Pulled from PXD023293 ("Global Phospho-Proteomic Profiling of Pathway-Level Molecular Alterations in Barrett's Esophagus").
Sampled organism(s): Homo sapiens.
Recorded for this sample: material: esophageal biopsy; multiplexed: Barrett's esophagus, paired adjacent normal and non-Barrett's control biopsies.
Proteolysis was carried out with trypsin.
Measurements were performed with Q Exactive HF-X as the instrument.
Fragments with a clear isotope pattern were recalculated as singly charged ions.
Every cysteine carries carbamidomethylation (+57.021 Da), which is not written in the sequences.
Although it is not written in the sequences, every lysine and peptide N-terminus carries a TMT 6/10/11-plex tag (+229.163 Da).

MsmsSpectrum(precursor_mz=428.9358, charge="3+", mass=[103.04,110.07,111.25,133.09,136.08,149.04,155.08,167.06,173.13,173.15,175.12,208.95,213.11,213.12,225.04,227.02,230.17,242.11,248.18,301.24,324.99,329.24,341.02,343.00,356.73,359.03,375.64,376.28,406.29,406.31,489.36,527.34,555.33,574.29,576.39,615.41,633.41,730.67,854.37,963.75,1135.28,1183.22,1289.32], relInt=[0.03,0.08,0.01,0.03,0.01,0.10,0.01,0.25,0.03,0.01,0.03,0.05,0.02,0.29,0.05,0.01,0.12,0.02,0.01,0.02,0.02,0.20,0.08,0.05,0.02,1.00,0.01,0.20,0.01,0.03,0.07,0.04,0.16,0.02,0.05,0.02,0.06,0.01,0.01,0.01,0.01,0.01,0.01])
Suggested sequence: VPEPGSIK
ID confidence: 99%
Other possibilities: none found
Modified residues: only the fixed ones; Chemical formula: C53[13C]8H103N11[15N]2O16; Intensity explained: 30%; Protein: Small proline-rich protein 3 (SPRR3, Q9UBC9); Protein positions: 109-116; Species: Homo sapiens; Neutral mass: 1283.786 Da
Fragment assignments: y1 = 376.28, y2 = 489.36, y3 = 576.39, y4 = 633.41, b1 = 329.24, b3 = 555.33, y4-18 = 615.41, y5-18^2+ = 356.73, a1 = 301.24, a3 = 527.34, internal-PGS = 242.11, cleaved tag = 230.17